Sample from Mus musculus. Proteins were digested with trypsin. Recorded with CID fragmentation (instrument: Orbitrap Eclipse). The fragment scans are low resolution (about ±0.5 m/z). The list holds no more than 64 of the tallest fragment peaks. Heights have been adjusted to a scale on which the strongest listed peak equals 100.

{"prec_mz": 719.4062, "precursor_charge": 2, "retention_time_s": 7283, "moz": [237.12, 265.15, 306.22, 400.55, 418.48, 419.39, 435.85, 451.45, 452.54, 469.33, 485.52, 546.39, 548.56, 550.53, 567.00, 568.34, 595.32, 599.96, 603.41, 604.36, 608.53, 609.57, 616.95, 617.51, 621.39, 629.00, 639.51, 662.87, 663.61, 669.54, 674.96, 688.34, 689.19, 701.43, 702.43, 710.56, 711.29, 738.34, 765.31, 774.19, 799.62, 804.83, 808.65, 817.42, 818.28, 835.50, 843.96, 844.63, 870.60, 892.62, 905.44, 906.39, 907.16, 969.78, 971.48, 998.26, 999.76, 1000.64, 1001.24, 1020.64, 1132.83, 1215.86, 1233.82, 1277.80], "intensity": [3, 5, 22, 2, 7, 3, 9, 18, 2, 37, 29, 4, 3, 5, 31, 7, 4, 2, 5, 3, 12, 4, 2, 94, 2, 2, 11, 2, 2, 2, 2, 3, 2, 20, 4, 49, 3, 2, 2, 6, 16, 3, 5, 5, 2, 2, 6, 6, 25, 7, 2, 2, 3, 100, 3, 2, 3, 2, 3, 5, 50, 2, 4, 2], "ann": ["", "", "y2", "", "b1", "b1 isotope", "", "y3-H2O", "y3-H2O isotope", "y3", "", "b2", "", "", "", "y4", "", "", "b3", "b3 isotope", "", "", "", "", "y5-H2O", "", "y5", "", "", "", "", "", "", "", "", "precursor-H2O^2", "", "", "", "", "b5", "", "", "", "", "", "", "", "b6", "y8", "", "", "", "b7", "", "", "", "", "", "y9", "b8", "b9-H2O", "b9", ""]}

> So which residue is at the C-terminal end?
Tryptophan, written W.

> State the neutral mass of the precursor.
1436.798 Da, obtained as 2 × (m/z − 1.00728).

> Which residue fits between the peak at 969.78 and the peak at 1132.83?
The gap amounts to 163.05; the matching residue is tyrosine (Y) at residue mass 163.06.

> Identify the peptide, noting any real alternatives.
(tmtpro)-LQGPVAVYTW
Probability correct: 99%